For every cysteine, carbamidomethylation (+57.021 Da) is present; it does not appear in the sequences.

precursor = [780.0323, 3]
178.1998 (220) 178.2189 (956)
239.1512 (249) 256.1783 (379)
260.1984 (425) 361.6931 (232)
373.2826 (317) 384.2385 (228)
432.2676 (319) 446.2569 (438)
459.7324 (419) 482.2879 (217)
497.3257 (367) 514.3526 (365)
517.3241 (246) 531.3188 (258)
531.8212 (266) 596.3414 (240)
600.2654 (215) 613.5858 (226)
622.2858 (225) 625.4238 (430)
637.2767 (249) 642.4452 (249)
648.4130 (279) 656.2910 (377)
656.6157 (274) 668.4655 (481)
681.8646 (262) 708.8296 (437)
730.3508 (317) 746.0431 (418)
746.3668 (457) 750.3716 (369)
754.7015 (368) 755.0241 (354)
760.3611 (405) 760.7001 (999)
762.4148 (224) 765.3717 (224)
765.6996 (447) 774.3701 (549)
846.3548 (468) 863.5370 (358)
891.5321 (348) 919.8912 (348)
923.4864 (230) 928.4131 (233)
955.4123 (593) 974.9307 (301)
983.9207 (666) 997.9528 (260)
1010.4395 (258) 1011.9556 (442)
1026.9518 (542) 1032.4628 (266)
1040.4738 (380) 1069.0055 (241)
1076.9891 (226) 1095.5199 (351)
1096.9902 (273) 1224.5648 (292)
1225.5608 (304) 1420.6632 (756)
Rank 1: none found
Measured neutral mass: 2337.075 Da

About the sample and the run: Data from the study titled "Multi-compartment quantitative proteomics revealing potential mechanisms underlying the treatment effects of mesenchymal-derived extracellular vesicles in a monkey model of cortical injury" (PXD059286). The sample comes from Macaca mulatta. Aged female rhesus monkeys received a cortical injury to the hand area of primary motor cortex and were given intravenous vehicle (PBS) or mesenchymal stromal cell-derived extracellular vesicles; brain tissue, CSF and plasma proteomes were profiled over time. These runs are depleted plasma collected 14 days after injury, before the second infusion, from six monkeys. Experimental condition: material: depleted plasma; health: cortical injury of primary motor cortex; time: 14 days after injury (before second infusion). The digest was prepared with trypsin. Acquisition details: instrument Orbitrap Fusion Lumos, fragmentation HCD.